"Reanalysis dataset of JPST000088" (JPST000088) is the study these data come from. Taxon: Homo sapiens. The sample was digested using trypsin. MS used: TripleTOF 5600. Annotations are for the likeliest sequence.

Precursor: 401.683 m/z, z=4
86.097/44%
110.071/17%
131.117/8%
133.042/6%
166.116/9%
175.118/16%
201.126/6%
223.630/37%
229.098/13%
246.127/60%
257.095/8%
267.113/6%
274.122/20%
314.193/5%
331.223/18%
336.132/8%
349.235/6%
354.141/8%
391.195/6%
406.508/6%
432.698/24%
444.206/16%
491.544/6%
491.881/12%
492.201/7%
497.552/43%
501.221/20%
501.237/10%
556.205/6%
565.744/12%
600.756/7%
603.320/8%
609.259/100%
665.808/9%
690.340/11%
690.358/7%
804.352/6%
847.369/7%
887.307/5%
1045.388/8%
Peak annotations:
175.118,y1 +R
331.223,y2 +R
166.116,y2^2
223.630,y3^2 +D
432.698,y7^2
501.221,y8^2 +H
565.744,y9^2 +E
609.259,y10^2 +S
406.508,y10^3
665.808,y11^2 +L
444.206,y11^3
497.552,y12^3 +C(+57.02)
274.122,b2 +LC(+57.02)
314.193,y2-NH3
847.369,y7-NH3
600.756,y10-NH3^2
246.127,a2
201.126,int. LS
336.132,int. SEH-H2O
354.141,int. SEH
86.097,imm. L/I
110.071,imm. H
Hits:
- LC(+57.02)LSEHSSEDDRR (99%)
PTMs: carbamidomethylation on C2
Molecular formula: C62H102N22O26S
Calculated monoisotopic mass: 1602.7056 Da
Matched intensity: 78%
From protein: Reversion-inducing cysteine-rich protein with Kazal motifs (RECK, O95980)
Neutral mass: 1602.703 Da
Residues the ladder does not order: S7-D10